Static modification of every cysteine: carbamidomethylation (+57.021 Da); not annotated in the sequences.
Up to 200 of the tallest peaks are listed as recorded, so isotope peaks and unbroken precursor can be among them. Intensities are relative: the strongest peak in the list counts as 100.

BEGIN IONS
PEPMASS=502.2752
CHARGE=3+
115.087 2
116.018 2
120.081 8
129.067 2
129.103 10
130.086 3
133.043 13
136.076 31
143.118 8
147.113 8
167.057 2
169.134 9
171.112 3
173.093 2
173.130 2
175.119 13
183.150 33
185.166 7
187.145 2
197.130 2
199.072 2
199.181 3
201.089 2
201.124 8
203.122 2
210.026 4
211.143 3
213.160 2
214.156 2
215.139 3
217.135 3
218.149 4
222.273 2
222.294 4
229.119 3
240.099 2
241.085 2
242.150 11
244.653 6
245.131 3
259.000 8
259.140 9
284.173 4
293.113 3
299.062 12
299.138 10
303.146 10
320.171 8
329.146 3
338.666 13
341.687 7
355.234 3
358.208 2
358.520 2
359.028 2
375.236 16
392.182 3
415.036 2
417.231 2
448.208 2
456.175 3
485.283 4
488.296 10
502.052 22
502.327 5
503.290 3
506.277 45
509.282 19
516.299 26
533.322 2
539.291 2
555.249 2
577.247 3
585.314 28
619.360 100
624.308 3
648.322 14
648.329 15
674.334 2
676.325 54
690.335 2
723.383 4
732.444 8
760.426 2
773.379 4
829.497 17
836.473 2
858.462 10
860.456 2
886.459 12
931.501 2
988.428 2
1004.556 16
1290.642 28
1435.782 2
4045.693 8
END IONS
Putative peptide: YRPVCPILMVTR (confidence 99%)
Mods: only the fixed ones | Calculated monoisotopic mass: 1503.8054 Da | Precursor mass error: -1.1 ppm | Intensity explained: 57% | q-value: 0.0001 | From protein: Pyruvate kinase (BJF96_g1219, A0A2J8CF38) | Precursor neutral mass: 1503.804 Da
Annotated peaks:
  619.360 y5
  676.325 b5
  506.277 y4
  183.150 internal PI-CO
  136.076 immonium Y
  516.299 b4
  829.497 y7
  375.236 y3
  648.329 a5
  133.043 immonium C(cam)
  338.666 b5^2
  175.119 y1
  886.459 b7
  303.146 b2-NH3
  858.462 a7
  488.296 a4
  169.134 internal PV-CO
  259.140 y2-NH3
  201.124 internal VT
  732.444 y6
  320.171 b2
  773.379 b6
  245.131 y4-NH3^2
  211.143 internal PI
  358.208 y3-NH3
  197.130 internal PV
  173.130 internal VT-CO

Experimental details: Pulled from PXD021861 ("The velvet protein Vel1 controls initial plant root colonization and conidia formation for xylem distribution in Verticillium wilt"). Sample source (organism): Verticillium dahliae JR2. The study characterises the four velvet proteins of the plant-pathogenic fungus Verticillium dahliae (Vel1, Vel2, Vel3, Vos1) in development, secondary metabolism and tomato infection. For the proteomics part, GFP-tagged velvet proteins were affinity-purified from vegetative mycelium with GFP-Trap beads and compared with free GFP and wild-type controls to find interaction partners. Conditions of this sample: strain: JR2; material: mycelium; medium: potato dextrose medium; time: 72 h growth; extract: GFP-Trap affinity pull-down. enzyme=trypsin. Instrument used: Q Exactive HF. Peaks come from MaxQuant's processed lists, in which most multiply charged fragments are given as 1+.